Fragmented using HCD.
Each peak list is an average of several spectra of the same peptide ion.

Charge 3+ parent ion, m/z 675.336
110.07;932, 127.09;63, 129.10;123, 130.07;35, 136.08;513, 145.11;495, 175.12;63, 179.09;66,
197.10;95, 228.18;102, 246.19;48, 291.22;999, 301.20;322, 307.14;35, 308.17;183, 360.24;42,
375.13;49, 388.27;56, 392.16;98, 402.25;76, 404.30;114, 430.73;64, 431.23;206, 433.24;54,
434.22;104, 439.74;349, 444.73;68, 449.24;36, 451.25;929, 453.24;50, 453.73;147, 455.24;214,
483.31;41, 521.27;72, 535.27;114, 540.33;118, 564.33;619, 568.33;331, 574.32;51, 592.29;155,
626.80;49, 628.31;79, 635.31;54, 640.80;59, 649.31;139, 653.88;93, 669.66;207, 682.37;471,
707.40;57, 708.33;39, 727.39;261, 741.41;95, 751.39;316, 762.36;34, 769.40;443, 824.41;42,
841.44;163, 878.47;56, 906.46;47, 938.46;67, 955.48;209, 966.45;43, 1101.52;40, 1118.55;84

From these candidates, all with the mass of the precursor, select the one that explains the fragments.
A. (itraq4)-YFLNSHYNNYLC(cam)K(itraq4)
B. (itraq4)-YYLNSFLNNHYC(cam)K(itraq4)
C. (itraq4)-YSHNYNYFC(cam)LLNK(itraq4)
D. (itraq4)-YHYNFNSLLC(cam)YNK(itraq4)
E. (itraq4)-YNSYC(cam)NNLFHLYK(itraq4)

(itraq4)-YFLNSHYNNYLC(cam)K(itraq4), option A.

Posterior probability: 99%
Peaks accounted for: H immonium 110.07 | Y immonium 136.08 | intact tag 145.11 | y1 291.22 | b1 308.17 | internal-YNN 392.16 | y2-H2O 433.24 | y2-NH3 434.22 | b6-H2O++ 444.73 | y2 451.25 | b6++ 453.73 | b2 455.24 | b7++ 535.27 | a3 540.33 | y3 564.33 | b3 568.33 | b8++ 592.29 | y8++ 628.31 | b9-NH3++ 640.80 | b9++ 649.31 | parent-NH3+++ 669.66 | b4 682.37 | y4 727.39 | a5 741.41 | b5-H2O 751.39 | b5 769.40 | y5-NH3 824.41 | y5 841.44 | a6 878.47 | b6 906.46 | y6-NH3 938.46 | y6 955.48 | y7-NH3 1101.52 | y7 1118.55